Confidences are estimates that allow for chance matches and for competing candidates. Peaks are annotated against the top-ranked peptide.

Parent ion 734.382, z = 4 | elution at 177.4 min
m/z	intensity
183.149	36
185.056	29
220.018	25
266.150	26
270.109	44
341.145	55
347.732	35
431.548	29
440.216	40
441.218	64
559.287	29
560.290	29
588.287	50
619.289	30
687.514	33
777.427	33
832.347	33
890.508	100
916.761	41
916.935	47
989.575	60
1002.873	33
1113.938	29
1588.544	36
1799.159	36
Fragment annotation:
  777.427 b8
  890.508 b9
  916.935 y16 2+
  989.575 b10
First choice: AGLLHDIGLVLPETEM[+15.9949]PHALAGM[+15.9949]EFLK - 60%; or anything else - 40%
Neutral mass: 2933.499 Da

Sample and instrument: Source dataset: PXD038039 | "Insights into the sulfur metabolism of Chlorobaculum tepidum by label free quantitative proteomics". Sample origin: Chlorobaculum tepidum TLS. Recorded for this sample: material: whole cell lysate; time: 40 hours post incubation. The proteins had been digested by trypsin. The spectra were recorded with HCD fragmentation.